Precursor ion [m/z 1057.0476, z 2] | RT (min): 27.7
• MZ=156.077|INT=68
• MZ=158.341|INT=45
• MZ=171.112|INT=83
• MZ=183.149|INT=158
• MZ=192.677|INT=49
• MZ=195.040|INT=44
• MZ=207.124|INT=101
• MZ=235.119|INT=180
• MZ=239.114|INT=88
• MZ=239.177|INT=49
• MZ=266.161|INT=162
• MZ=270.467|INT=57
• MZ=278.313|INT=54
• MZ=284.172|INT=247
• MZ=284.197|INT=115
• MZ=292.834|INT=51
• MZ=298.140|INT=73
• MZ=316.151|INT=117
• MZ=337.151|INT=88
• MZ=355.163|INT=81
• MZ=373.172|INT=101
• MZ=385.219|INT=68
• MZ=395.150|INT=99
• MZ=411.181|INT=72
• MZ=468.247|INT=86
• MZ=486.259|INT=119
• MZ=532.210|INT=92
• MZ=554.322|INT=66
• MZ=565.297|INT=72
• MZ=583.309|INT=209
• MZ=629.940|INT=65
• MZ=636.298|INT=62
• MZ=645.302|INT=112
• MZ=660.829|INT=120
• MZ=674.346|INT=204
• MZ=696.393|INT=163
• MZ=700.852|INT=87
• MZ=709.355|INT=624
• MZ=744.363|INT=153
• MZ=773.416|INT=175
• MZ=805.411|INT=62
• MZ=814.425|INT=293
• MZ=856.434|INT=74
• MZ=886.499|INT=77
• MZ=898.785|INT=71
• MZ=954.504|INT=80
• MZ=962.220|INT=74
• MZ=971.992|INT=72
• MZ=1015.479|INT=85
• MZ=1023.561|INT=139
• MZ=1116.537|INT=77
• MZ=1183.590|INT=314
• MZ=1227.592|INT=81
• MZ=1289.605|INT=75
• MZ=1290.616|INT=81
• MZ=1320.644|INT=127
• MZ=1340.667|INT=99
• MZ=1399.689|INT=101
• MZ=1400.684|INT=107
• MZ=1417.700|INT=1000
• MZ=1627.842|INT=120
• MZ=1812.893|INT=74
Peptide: GLLSDPIPHC(+57.02)HIVSTTTHK
Chance of being right: 0.99
Monoisotopic mass: 2112.0786 Da
Intensity explained: 76%
Source protein: Serine hydroxymethyltransferase (glyA, A5FEF4)
Protein positions: 204-222
Measured neutral mass: 2112.081 Da
Identified fragments:
• MZ=156.077|INT=68 [unknown]
• MZ=158.341|INT=45 [unknown]
• MZ=171.112|INT=83 [b2]
• MZ=183.149|INT=158 [unknown]
• MZ=192.677|INT=49 [unknown]
• MZ=195.040|INT=44 [unknown]
• MZ=207.124|INT=101 [int(PH-CO)]
• MZ=235.119|INT=180 [int(PH)]
• MZ=239.114|INT=88 [int(TH)]
• MZ=239.177|INT=49 [unknown]
• MZ=266.161|INT=162 [y2-H2O]
• MZ=270.467|INT=57 [unknown]
• MZ=278.313|INT=54 [unknown]
• MZ=284.172|INT=247 [y2]
• MZ=284.197|INT=115 [b3]
• MZ=292.834|INT=51 [unknown]
• MZ=298.140|INT=73 [int(LSD-H2O)]
• MZ=316.151|INT=117 [int(LSD)]
• MZ=337.151|INT=88 [unknown]
• MZ=355.163|INT=81 [unknown]
• MZ=373.172|INT=101 [unknown]
• MZ=385.219|INT=68 [y3]
• MZ=395.150|INT=99 [int(PHC(+57.02))]
• MZ=411.181|INT=72 [int(C(+57.02)HI)]
• MZ=468.247|INT=86 [b5-H2O]
• MZ=486.259|INT=119 [b5]
• MZ=532.210|INT=92 [int(PHC(+57.02)H)]
• MZ=554.322|INT=66 [unknown]
• MZ=565.297|INT=72 [b6-H2O]
• MZ=583.309|INT=209 [b6]
• MZ=629.940|INT=65 [unknown]
• MZ=636.298|INT=62 [unknown]
• MZ=645.302|INT=112 [unknown]
• MZ=660.829|INT=120 [y11++]
• MZ=674.346|INT=204 [y6]
• MZ=696.393|INT=163 [b7]
• MZ=700.852|INT=87 [unknown]
• MZ=709.355|INT=624 [y12++]
• MZ=744.363|INT=153 [int(PHC(+57.02)HIV)]
• MZ=773.416|INT=175 [y7]
• MZ=805.411|INT=62 [b15-H2O++]
• MZ=814.425|INT=293 [b15++]
• MZ=856.434|INT=74 [unknown]
• MZ=886.499|INT=77 [y8]
• MZ=898.785|INT=71 [unknown]
• MZ=954.504|INT=80 [unknown]
• MZ=962.220|INT=74 [unknown]
• MZ=971.992|INT=72 [y17++]
• MZ=1015.479|INT=85 [unknown]
• MZ=1023.561|INT=139 [y9]
• MZ=1116.537|INT=77 [unknown]
• MZ=1183.590|INT=314 [y10]
• MZ=1227.592|INT=81 [b11]
• MZ=1289.605|INT=75 [unknown]
• MZ=1290.616|INT=81 [unknown]
• MZ=1320.644|INT=127 [y11]
• MZ=1340.667|INT=99 [b12]
• MZ=1399.689|INT=101 [y12-H2O]
• MZ=1400.684|INT=107 [y12-NH3]
• MZ=1417.700|INT=1000 [y12]
• MZ=1627.842|INT=120 [b15]
• MZ=1812.893|INT=74 [unknown]

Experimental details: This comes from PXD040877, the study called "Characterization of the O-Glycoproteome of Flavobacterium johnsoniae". In terms of species, the sample is from Flavobacterium johnsoniae UW101. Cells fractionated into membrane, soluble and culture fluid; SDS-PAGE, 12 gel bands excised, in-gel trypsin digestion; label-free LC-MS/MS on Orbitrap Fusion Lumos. Sample conditions: strain: UW101; extract: SDS-PAGE gel bands, trypsin digest. The protease here was trypsin. Instrument used: Orbitrap Fusion Lumos.